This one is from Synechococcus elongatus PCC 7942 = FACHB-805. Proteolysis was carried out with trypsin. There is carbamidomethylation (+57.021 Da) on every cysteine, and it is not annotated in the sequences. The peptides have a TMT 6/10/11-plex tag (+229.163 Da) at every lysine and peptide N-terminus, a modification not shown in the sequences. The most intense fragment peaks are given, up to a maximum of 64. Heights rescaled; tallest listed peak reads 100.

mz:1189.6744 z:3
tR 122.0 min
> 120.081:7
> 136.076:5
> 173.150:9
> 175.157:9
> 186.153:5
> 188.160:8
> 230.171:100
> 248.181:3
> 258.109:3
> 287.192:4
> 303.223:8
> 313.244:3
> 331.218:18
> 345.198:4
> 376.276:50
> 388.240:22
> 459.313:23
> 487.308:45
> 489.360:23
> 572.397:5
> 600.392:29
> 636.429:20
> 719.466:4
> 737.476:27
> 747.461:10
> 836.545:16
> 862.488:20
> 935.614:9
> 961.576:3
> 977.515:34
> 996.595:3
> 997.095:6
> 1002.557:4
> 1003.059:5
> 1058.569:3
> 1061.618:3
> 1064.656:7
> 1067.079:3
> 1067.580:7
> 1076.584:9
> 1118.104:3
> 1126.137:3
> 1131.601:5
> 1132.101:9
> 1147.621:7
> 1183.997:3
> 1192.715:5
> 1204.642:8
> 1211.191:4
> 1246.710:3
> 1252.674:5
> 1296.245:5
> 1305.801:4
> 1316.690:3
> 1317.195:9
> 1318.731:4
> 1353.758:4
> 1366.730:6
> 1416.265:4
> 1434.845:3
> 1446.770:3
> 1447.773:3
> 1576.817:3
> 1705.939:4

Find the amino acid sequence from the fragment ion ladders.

Precursor record: m/z 1189.6744 | charge 3+ | neutral mass 3566.001 Da.

y-ion ladder, read starting at the C-terminus, from H2O plus a proton (19.018):
y1 376.276: +357.258 = K(+229.16)
y2 489.360: +113.084 = L/I
y3 636.429: +147.069 = F
y4 737.476: +101.047 = T
y5 836.545: +99.069 = V
y6 935.614: +99.069 = V
y7 1064.656: +129.042 = E
y8 1192.715: +128.059 = Q
y9 1305.801: +113.086 = L/I
y10 1434.845: +129.044 = E
Delta (MH+ - last y): 2132.16 = a gap (residues unknown)

b ions, from the N-terminus, starting at a proton (1.007):
b1 331.218: +330.211 = T with the terminal +229.16
b2 388.240: +57.022 = G
b3 487.308: +99.068 = V
b4 600.392: +113.084 = L/I
b5 747.461: +147.069 = F
b6 862.488: +115.027 = D
b7 977.515: +115.027 = D
b8 1076.584: +99.069 = V
b9 1147.621: +71.037 = A
b10 1204.642: +57.021 = G
b12 1446.770: +242.128 = a gap, perhaps E + L/I

Between the cleavages of b 1446.770 and y 1434.845, by the precursor mass: 686.40 = a gap (residues unknown)

These steps get as far as TGVLFDDVAG<gap 242.128><gap 686.40>ELQEVVTFLK, leaving the gaps open. Leu and Ile weigh the same, so both are written L.

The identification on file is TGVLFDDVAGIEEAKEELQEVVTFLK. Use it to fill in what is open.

Gap 242.128 -> IE (242.127)
Gap 686.40 -> EAK[TMT6plex]E (686.380)
The whole peptide comes to 3565.974 Da, against 3566.001 measured.

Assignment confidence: 0.99
Assigned peaks: 120.081: imm. F | 230.171: intact tag | 258.109: QE internal | 303.223: a1 | 331.218: b1 | 376.276: y1 | 388.240: b2 | 459.313: a3 | 487.308: b3 | 489.360: y2 | 572.397: a4 | 600.392: b4 | 636.429: y3 | 719.466: y4-H2O | 737.476: y4 | 747.461: b5 | 836.545: y5 | 862.488: b6 | 935.614: y6 | 977.515: b7 | 996.595: y13²⁺ | 997.095: y13²⁺ isotope | 1002.557: b15²⁺ | 1003.059: b15²⁺ isotope | 1058.569: b8-H2O | 1064.656: y7 | 1067.079: b16²⁺ | 1067.580: b16²⁺ isotope | 1076.584: b8 | 1131.601: b17²⁺ | 1132.101: b17²⁺ isotope | 1147.621: b9 | 1183.997: precursor-NH3³⁺ | 1192.715: y8 | 1204.642: b10 | 1305.801: y9 | 1316.690: b20²⁺ | 1434.845: y10 | 1446.770: b12 | 1447.773: b12 isotope